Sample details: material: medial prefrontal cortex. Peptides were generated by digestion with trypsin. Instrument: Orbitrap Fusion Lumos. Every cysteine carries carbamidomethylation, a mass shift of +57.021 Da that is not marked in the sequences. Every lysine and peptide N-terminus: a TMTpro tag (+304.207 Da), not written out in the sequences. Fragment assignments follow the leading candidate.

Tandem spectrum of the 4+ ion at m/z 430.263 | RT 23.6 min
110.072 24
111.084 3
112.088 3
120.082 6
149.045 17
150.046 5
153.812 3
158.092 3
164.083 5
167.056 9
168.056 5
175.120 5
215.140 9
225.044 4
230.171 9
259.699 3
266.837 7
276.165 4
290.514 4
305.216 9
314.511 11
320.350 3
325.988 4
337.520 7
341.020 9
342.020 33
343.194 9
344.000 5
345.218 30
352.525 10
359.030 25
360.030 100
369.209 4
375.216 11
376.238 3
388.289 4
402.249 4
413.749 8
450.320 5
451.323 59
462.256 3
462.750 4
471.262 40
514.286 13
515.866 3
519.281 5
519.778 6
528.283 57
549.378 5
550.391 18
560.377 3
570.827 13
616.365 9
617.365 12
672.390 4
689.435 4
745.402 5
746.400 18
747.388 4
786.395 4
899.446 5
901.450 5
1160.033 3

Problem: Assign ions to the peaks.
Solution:
y1 +K 451.323
y2 +V 550.391
b3 +RLD 689.435
b3 2+ 345.218
b4 2+ +H 413.749
b4 3+ 276.165
b5 2+ +D 471.262
b5 3+ 314.511
b6 2+ +N 528.283
b6 3+ 352.525
b5-H2O 2+ 462.256
b5-NH3 2+ 462.750
b6-H2O 2+ 519.281
H immonium 110.072
R-NH3 immonium 112.088
tag ion 305.216
b6-H2O 2+ iso1 519.778

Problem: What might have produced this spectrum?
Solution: RLDHDNIVK 0.99

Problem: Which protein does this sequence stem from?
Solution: Mitogen-activated protein kinase 4 (Mapk4, Q6P5G0), residues 71 to 79 (other genes whose proteins hold it: 1).